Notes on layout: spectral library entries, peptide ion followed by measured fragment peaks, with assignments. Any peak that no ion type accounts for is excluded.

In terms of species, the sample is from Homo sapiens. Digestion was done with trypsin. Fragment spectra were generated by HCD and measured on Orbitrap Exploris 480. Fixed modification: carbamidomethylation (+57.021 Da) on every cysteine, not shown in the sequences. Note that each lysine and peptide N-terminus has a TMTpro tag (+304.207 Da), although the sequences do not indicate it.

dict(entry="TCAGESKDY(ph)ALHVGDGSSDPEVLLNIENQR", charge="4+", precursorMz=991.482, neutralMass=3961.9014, peaks=[(110.071, 72, "H immonium"), (175.119, 12, "y1"), (227.103, 16, "int PE"), (326.172, 14, "int PEV"), (406.262, 11, "b1"), (417.221, 24, "y3"), (546.263, 25, "y4"), (566.293, 10, "b2"), (659.347, 23, "y5"), (671.868, 13, "b7^2"), (674.660, 22, "b12^3"), (674.994, 35, "b12^3 M+1"), (707.683, 18, "b13^3"), (729.381, 40, "b8^2"), (773.390, 71, "y6"), (823.394, 11, "b5"), (874.398, 9, "y23^3"), (880.403, 60, "b19^3"), (886.414, 38, "b10^2"), (886.473, 46, "y7"), (942.956, 66, "b11^2"), (955.767, 35, "b21^3"), (988.789, 18, "b22^3"), (989.125, 44, "b22^3 M+1"), (999.558, 62, "y8"), (1011.487, 13, "b12^2"), (1011.987, 21, "b12^2 M+1"), (1098.627, 23, "y9"), (1227.670, 12, "y10"), (1320.099, 14, "b19^2"), (1324.722, 100, "y11"), (1439.751, 10, "y12"), (1842.880, 10, "y17"), (1843.885, 17, "y17 M+1")])
Match probability: 0.99

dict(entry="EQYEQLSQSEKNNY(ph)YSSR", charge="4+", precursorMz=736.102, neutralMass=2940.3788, peaks=[(101.071, 43, "Q immonium"), (102.055, 33, "E immonium"), (136.075, 95, "Y immonium"), (175.119, 13, "y1"), (201.123, 7, "int LS"), (216.042, 5, "Y(ph) immonium"), (216.097, 8, "int SQ"), (240.098, 13, "int EQ-H2O"), (258.108, 7, "int EQ"), (262.151, 5, "y2"), (293.113, 9, "int YE"), (305.214, 9, "tag ion"), (349.183, 7, "y3"), (434.256, 20, "b1"), (512.246, 11, "y4"), (534.320, 5, "a2"), (562.315, 100, "b2"), (697.383, 11, "a3"), (708.335, 16, "y8^2"), (725.377, 58, "b3"), (755.274, 7, "y5"), (763.850, 6, "y9-H2O^2"), (772.855, 14, "y9^2"), (807.367, 7, "y10-H2O^2"), (816.371, 38, "y10^2"), (854.419, 40, "b4"), (869.316, 9, "y6"), (871.887, 9, "y11-NH3^2"), (872.388, 11, "y11-NH3^2 M+1"), (915.408, 11, "y12-NH3^2"), (923.915, 54, "y12^2"), (971.946, 6, "y13-NH3^2"), (980.456, 8, "y13^2"), (982.476, 47, "b5"), (983.360, 9, "y7"), (1035.482, 6, "y14-H2O^2"), (1035.975, 13, "y14-NH3^2")])
Match probability: 0.90
Other candidates: EQYEQLSQSEKNNYY(ph)SSR 0.10

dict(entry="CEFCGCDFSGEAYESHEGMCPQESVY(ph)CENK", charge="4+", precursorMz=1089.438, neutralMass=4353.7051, peaks=[(110.071, 22, "H immonium"), (120.081, 71, "F immonium"), (136.076, 15, "Y immonium"), (216.042, 35, "Y(ph) immonium"), (226.119, 30, "int PQ"), (333.087, 14, "int GCD"), (355.161, 38, "int PQE"), (404.067, 26, "int Y(ph)C"), (430.137, 19, "int SVY(ph)"), (451.319, 58, "y1"), (465.245, 19, "b1"), (493.117, 15, "int CGCD"), (565.362, 100, "y2"), (594.287, 61, "b2"), (676.395, 24, "y3-H2O"), (694.404, 38, "y3"), (741.356, 49, "b3"), (819.363, 20, "y10^2"), (854.435, 96, "y4"), (901.385, 61, "b4"), (958.408, 28, "b5"), (1097.464, 86, "y5"), (1118.439, 14, "b6"), (1185.459, 21, "b17^2"), (1213.966, 23, "b18^2"), (1214.469, 48, "b18^2 M+1"), (1233.465, 64, "b7"), (1283.566, 17, "y7"), (1359.504, 38, "b20^2"), (1360.005, 91, "b20^2 M+1"), (1571.595, 16, "b24-NH3^2")])
Match probability: 0.99